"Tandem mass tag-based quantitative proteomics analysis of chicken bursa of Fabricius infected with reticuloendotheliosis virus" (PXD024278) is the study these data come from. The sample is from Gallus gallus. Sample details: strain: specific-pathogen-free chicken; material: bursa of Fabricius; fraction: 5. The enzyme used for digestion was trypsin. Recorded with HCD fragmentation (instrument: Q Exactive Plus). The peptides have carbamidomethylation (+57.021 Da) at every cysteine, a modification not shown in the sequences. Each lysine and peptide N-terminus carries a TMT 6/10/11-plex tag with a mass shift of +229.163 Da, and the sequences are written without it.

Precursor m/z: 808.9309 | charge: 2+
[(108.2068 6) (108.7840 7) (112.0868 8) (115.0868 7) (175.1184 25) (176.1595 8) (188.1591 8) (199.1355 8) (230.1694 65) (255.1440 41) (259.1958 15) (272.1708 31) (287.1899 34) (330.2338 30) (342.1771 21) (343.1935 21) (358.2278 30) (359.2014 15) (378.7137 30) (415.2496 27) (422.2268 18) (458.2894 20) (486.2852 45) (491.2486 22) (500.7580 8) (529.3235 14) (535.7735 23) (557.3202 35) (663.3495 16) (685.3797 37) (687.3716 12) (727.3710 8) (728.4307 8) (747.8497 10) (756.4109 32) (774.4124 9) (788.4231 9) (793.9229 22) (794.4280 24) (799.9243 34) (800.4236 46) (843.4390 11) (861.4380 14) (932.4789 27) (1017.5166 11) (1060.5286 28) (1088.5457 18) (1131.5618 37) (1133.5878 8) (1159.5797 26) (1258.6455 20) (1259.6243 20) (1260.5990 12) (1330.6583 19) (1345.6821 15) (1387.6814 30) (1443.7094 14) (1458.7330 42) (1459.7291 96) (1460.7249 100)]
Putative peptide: GAGAAQASSSAAVSPR (confident)
Elemental formula: C63[13C]4H114N21[15N]O24
Calculated mass: 1615.8481 Da
Error: -0.5 ppm
From protein: Bromodomain PHD finger transcription factor (BPTF, A0A8V1AC76)
Protein positions: 64-79
Residues the ladder does not order: none
Annotation:
112.09  imm. R-NH3
175.12  y1
230.17  tag ion
255.14  y2-NH3
259.20  a1
272.17  y2
287.19  b1
330.23  a2
342.18  y3-NH3
358.23  b2
359.20  y3
415.25  b3
458.29  a4
486.29  b4
529.32  a5
557.32  b5
685.38  b6
687.37  y7
756.41  b7
774.41  y8
799.92  precursor-H2O++
800.42  precursor-NH3++
843.44  b8
861.44  y9
932.48  y10
1017.52  b10
1060.53  y11
1088.55  b11
1131.56  y12
1159.58  b12
1258.65  b13
1259.62  y14
1330.66  y15
1345.68  b14